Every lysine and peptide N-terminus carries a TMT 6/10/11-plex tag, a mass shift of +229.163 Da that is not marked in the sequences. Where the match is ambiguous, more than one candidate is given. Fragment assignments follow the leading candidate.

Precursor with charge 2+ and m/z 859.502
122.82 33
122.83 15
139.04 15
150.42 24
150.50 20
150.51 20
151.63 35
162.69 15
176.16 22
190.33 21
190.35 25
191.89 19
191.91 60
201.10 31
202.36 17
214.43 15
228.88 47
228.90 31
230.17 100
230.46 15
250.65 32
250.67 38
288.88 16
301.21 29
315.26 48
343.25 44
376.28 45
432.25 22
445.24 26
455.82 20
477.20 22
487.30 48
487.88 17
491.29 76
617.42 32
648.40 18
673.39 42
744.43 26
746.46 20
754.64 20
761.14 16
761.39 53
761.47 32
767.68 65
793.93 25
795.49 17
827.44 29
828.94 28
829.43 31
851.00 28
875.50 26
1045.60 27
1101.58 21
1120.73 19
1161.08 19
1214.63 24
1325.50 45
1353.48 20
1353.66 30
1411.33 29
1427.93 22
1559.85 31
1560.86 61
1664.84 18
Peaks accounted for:
- 376.28: y1+ +K
- 617.42: y4+ +AGI
- 746.46: y5+ +E
- 875.50: y6+ +E
- 1045.60: y8+ +AV
- 301.21: b1+ +A
- 432.25: b2+ +M
- 673.39: b4+ +QL
- 744.43: b5+ +A
- 1101.58: b8+ +VEE
- 230.17: tag ion
Call: AMQLAVEEAGIK
Confidence: firm
Chemical formula: C70[13C]8H134N16[15N]2O22S; Calculated mass: 1716.9850 Da; Matched intensity: 20%; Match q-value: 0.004; Observed mass: 1716.989 Da; Stretches of unproven order: Q3-L4, A9-I11

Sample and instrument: The sample material stems from Lacticaseibacillus rhamnosus. Sample details: strain: BS-Pro-8 (KCTC 15876BP); material: bacterial vesicles (extracellular vesicles and cell-derived vesicles, pooled); method: TMT 6-plex, nano-LC C18, Orbitrap Exploris 480; tmt channels: extracellular vesicles and cell-derived vesicles. Proteins were subjected to digestion with trypsin. MS/MS fragmentation: HCD.